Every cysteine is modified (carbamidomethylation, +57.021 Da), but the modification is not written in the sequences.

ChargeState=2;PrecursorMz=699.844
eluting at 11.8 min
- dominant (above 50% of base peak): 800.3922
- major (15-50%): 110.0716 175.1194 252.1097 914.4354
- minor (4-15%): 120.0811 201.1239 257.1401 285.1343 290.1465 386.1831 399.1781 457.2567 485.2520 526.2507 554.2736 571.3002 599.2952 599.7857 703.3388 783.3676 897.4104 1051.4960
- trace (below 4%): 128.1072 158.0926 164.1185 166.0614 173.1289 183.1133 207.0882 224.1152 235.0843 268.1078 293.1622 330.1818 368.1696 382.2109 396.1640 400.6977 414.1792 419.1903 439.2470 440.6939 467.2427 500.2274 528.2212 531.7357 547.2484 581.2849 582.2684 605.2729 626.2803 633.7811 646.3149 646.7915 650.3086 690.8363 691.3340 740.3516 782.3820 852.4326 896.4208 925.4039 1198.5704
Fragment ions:
m/z 175.1194: y1
m/z 290.1465: y2
m/z 419.1903: y3
m/z 547.2484: y4
m/z 646.3149: y5
m/z 703.3388: y6
m/z 800.3922: y7
m/z 400.6977: y7++
m/z 914.4354: y8
m/z 1051.4960: y9
m/z 526.2507: y9++
m/z 1198.5704: y10
m/z 599.7857: y10++
m/z 650.3086: y11++
m/z 201.1239: b2
m/z 485.2520: b4
m/z 599.2952: b5
m/z 852.4326: b8
m/z 158.0926: y1-NH3
m/z 782.3820: y7-H2O
m/z 783.3676: y7-NH3
m/z 896.4208: y8-H2O
m/z 897.4104: y8-NH3
m/z 183.1133: b2-H2O
m/z 330.1818: b3-H2O
m/z 467.2427: b4-H2O
m/z 581.2849: b5-H2O
m/z 582.2684: b5-NH3
m/z 173.1289: a2
m/z 457.2567: a4
m/z 571.3002: a5
m/z 690.8363: precursor-H2O++
m/z 691.3340: precursor-NH3++
m/z 224.1152: HN-CO internal
m/z 252.1097: HN internal
m/z 257.1401: FH-CO internal
m/z 285.1343: FH internal
m/z 368.1696: TFH-H2O internal
m/z 382.2109: PGVQ internal
m/z 386.1831: TFH internal
m/z 399.1781: FHN internal
m/z 500.2274: TFHN internal
m/z 626.2803: PGVQED internal
m/z 110.0716: imm(H)
m/z 120.0811: imm(F)
Candidate sequences:
1) VTFHNPGVQEDR (firm)
Molecular formula: C60H91N19O20
Calculated mass: 1397.6688 Da
Bonds covered: 11 of 11
Precursor neutral mass: 1397.673 Da
Order not fixed by the main ion series: none

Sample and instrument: Organism(s): Arabidopsis thaliana. Digestion: trypsin. The fragmentation method was HCD, and the measurements were made on Q Exactive.